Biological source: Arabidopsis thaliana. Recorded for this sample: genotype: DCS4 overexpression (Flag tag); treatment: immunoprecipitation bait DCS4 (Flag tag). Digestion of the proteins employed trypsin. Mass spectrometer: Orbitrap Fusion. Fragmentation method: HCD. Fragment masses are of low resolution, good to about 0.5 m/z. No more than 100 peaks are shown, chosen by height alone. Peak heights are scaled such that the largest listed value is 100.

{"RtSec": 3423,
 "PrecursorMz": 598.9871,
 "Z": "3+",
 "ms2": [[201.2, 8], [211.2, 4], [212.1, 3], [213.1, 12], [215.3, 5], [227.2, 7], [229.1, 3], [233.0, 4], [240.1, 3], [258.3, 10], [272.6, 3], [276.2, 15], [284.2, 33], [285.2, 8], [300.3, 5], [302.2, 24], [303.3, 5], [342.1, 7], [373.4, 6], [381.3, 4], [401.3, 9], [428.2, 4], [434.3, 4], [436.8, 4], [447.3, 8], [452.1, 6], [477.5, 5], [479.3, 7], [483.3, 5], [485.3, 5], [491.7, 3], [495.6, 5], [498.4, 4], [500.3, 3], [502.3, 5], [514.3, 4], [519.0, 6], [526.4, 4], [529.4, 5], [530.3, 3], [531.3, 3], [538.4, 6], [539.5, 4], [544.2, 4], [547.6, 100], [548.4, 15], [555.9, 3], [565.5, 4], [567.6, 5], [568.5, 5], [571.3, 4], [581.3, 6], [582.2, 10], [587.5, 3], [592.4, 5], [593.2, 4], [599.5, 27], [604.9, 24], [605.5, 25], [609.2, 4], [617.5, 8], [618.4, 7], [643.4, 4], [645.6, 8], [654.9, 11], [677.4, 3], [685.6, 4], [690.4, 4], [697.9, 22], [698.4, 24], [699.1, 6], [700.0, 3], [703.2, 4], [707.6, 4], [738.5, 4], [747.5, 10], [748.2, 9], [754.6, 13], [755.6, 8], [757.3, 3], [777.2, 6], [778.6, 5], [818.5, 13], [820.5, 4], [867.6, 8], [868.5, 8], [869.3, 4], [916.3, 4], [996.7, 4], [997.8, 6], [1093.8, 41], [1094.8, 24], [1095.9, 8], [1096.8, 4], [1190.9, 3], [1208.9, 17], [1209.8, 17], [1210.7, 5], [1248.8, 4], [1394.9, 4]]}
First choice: TSLVSVDPEIHDLIEK
Confidence in the match: near certain
Other candidates: none close
PTMs: none | Elemental formula: C79H131N19O28 | Calculated monoisotopic mass: 1793.9411 Da | Explained intensity: 44% | Backbone bonds with an ion: 10 of 15 | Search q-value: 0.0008 | Measured neutral mass: 1793.939 Da | Specificity: one end was not made by the enzyme | Order taken from the database: T1-L3, S5-V6, E15-K16
Assigned peaks: y2-H2O+ = 258.3, y2+ = 276.2, b3-H2O+ = 284.2, b3+ = 302.2, b4+ = 401.3, y4+ = 502.3, y9++ = 547.6, b6+ = 587.5, y10++ = 604.9, y5+ = 617.5, y12++ = 697.9, y13++ = 747.5, y6+ = 754.6, y6+ isotope = 755.6, y7+ = 867.6, y8+ = 996.7, y9+ = 1093.8, y9+ isotope = 1094.8, y10+ = 1208.9, y12+ = 1394.9